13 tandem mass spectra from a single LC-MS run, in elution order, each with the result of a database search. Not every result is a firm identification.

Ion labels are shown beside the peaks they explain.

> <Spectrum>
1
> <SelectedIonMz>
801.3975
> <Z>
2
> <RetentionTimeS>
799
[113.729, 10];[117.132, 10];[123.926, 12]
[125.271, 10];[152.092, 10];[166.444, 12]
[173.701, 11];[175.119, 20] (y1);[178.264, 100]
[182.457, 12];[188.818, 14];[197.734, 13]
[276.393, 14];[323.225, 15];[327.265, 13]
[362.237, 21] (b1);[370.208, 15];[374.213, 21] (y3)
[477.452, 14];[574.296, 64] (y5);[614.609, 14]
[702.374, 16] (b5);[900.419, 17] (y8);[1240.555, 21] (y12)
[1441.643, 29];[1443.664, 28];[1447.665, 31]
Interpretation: [TMTpro]-GPGGENPDAEAQR
How sure: good
Runners-up: n/a
Molecular formula: C59[13C]7H105N19[15N]2O25
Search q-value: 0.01

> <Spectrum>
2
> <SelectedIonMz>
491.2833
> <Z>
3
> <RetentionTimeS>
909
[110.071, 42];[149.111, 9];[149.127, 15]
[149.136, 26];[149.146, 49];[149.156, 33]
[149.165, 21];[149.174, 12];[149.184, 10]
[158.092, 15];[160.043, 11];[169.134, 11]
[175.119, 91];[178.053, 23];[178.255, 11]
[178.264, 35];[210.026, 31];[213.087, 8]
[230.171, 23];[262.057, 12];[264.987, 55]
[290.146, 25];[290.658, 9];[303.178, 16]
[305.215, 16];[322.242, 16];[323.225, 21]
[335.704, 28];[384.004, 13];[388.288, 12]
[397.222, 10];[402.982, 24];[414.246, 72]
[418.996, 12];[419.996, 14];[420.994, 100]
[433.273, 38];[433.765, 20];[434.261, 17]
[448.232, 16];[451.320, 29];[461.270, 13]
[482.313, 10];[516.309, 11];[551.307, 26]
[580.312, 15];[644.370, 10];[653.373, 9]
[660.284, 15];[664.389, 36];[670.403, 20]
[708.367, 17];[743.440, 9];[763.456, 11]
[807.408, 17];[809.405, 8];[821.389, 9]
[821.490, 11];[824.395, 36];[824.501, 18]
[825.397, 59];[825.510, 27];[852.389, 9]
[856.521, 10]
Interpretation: none found
Several fragments fit a peptide of similar m/z: [TMTpro]-QM[Oxidation]QVLHPAAR [z=3] - 175.119 -> y1 | 414.246 -> y4 | 551.307 -> y5 | 580.312 -> b2 | 664.389 -> y6 | 708.367 -> b3 | 763.456 -> y7

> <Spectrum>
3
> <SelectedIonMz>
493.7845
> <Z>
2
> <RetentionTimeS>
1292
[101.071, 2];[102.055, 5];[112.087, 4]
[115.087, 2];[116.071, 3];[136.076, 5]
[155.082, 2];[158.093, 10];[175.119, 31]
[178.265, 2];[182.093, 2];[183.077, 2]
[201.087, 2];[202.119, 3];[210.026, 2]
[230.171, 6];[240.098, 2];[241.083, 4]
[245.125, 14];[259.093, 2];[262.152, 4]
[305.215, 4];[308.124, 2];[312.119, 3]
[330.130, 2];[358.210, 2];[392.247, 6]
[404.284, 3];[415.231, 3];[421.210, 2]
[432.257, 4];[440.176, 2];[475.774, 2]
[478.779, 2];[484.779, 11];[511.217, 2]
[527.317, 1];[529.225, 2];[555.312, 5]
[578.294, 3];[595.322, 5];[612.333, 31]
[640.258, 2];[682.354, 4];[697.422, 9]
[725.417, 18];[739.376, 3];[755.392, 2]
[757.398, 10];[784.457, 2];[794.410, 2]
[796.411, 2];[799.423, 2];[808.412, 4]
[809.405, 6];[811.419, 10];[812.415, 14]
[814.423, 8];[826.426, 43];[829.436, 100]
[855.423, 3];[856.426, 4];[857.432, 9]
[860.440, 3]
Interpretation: no peptide assigned

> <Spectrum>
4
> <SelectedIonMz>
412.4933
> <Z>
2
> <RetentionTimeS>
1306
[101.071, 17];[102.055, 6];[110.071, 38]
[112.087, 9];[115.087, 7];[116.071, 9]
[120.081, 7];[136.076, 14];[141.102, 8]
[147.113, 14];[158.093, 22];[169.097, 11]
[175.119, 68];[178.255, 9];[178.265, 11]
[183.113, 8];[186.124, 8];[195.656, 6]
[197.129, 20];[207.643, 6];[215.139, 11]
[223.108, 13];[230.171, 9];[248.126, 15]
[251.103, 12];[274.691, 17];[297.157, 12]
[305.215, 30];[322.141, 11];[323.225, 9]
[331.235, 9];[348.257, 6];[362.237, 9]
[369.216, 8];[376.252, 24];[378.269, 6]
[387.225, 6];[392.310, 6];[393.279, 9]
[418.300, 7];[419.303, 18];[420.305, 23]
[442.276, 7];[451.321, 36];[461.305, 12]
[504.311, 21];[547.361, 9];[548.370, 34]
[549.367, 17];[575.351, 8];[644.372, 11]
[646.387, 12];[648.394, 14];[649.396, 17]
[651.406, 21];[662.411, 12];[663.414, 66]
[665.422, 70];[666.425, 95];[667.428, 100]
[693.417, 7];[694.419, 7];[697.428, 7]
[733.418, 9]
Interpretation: no peptide assigned

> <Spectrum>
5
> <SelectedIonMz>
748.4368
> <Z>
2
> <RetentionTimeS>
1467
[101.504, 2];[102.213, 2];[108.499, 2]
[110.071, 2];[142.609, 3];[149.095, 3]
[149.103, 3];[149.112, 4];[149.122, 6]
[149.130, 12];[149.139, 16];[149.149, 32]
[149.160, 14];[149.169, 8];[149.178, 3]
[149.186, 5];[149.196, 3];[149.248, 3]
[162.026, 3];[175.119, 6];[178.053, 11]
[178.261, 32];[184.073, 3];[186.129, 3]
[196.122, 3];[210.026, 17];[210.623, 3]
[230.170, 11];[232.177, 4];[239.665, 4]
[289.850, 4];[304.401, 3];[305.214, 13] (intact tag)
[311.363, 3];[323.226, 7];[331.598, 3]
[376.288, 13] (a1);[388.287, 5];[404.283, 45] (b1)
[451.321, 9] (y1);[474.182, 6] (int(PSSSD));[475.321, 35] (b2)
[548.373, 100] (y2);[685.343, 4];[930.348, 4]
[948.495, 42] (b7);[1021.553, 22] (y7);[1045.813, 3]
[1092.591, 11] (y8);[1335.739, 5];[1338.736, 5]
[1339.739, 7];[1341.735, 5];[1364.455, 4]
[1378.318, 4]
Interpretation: [TMTpro]-VAPSSSDPK[TMTpro]
How sure: tentative
Runners-up: n/a

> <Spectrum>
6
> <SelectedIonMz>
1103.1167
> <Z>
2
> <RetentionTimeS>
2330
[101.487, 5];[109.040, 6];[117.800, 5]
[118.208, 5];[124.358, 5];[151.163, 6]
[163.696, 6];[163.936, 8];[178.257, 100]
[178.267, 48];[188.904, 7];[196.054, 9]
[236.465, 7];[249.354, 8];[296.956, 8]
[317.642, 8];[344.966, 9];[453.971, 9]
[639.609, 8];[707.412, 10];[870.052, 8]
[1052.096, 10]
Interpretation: unassigned

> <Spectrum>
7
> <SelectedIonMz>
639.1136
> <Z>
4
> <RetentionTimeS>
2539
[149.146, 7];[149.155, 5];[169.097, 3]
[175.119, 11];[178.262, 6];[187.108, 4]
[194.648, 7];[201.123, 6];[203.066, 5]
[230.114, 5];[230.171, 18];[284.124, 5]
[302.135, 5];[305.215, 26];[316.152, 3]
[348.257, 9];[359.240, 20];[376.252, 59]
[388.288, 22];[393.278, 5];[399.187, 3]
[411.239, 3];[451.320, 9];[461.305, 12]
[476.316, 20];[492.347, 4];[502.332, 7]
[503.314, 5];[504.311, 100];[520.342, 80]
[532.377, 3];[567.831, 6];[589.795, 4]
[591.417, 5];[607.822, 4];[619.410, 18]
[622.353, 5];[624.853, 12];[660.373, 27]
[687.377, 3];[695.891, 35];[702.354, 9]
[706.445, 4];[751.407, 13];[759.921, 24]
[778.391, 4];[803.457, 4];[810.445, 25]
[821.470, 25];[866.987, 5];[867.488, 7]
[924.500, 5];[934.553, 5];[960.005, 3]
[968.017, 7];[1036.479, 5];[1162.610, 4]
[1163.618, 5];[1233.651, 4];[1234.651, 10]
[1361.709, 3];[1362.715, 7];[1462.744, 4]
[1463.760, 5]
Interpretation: no confident match

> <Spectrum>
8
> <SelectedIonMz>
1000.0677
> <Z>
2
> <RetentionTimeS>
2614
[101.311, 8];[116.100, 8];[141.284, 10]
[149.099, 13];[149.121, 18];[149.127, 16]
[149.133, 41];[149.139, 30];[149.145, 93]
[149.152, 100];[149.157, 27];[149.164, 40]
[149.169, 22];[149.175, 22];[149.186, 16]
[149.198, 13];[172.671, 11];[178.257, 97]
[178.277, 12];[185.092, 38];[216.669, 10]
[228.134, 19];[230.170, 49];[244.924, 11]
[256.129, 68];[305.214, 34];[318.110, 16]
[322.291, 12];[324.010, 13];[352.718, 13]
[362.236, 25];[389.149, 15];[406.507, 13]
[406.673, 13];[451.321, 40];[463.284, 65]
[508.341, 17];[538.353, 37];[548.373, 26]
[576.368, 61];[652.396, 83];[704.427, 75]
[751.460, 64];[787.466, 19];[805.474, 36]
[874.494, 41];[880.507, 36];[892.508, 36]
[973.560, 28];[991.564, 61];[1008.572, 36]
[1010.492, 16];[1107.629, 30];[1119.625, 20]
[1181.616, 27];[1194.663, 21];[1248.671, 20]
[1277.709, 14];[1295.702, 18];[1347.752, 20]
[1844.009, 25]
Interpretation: not identified

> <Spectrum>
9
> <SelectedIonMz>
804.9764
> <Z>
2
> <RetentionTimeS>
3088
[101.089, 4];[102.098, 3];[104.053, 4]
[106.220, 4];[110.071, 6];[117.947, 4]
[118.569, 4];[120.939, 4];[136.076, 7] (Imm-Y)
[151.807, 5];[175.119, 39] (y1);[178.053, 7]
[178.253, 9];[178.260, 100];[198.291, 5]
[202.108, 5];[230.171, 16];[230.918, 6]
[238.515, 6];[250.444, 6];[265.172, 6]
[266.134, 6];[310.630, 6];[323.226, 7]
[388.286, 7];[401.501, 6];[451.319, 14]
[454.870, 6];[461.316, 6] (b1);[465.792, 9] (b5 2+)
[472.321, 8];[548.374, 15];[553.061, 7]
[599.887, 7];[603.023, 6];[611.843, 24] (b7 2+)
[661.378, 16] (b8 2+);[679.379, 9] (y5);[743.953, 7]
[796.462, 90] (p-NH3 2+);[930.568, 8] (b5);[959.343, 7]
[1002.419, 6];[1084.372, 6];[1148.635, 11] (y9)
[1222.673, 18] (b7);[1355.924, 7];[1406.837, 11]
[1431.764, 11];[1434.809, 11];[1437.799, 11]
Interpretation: [TMTpro]-RVLQEYEVLR
How sure: tentative
Runners-up: n/a

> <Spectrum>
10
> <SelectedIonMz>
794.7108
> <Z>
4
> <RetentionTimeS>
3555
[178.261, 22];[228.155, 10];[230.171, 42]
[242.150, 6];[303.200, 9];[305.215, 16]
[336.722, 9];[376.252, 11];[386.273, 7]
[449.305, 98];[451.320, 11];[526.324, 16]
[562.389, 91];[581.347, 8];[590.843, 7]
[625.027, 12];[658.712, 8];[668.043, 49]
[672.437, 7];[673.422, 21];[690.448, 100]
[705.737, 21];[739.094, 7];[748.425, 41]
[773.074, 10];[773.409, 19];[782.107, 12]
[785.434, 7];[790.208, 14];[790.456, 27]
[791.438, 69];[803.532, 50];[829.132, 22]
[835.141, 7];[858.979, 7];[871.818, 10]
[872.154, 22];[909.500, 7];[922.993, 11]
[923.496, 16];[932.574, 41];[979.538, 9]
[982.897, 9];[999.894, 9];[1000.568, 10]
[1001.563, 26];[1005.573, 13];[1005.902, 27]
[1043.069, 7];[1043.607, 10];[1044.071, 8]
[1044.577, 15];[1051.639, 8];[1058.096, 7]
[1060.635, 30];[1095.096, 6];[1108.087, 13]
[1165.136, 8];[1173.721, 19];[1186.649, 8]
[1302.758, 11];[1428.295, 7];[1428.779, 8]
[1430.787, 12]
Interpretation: no confident match

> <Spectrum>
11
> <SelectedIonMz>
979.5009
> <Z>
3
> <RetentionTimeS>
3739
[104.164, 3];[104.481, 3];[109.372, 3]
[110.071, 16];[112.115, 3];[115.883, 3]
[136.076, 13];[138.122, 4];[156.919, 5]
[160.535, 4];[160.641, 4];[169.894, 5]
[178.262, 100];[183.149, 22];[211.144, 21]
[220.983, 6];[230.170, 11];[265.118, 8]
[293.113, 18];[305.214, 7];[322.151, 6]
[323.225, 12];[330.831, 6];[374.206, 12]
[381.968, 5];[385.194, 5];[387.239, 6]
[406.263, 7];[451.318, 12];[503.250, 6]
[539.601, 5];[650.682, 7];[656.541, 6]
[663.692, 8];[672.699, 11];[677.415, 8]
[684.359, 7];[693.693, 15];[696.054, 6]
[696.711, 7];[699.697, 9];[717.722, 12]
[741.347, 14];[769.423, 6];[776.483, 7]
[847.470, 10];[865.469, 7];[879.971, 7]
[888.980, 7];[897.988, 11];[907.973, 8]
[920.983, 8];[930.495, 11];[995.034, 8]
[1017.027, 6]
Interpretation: no confident match

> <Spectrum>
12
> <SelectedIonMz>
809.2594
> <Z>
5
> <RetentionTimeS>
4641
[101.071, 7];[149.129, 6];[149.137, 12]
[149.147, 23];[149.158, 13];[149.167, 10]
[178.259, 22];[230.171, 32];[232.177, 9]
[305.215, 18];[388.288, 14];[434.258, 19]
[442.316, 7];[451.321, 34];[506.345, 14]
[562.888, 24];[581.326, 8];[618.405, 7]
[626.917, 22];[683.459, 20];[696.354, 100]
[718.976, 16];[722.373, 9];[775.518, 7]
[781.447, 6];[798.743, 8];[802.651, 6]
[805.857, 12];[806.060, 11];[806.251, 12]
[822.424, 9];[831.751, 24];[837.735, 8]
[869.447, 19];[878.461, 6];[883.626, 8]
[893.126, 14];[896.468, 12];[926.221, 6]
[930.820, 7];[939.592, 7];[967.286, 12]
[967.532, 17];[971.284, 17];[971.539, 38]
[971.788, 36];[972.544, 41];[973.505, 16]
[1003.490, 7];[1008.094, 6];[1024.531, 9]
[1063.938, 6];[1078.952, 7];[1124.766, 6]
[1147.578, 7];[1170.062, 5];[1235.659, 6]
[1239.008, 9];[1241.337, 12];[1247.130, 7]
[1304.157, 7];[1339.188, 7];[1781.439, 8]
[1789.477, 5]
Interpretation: no confident match

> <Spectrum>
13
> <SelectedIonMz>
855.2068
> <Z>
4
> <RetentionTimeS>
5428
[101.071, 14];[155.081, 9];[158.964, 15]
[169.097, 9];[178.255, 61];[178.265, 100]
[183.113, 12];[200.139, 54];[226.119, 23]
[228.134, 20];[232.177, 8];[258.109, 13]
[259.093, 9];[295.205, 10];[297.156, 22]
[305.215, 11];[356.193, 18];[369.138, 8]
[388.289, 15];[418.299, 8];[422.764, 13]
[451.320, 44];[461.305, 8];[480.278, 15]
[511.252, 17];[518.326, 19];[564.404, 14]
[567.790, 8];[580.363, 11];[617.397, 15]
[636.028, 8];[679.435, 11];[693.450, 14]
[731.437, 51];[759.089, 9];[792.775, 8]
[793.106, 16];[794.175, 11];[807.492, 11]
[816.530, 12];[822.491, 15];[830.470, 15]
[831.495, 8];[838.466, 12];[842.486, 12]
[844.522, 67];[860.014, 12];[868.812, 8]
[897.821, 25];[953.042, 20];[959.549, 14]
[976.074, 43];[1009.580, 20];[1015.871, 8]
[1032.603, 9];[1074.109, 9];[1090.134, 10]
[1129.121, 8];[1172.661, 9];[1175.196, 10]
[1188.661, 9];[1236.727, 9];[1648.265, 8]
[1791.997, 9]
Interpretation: not identified

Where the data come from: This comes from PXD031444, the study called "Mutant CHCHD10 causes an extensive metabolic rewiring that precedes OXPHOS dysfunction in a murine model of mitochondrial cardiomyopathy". The sample is from Mus musculus. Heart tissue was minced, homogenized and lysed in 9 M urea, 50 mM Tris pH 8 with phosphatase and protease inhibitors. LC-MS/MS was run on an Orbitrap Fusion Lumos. Conditions of this sample: material: heart. Proteolytic enzyme: trypsin. Measured on Orbitrap Fusion Lumos (HCD).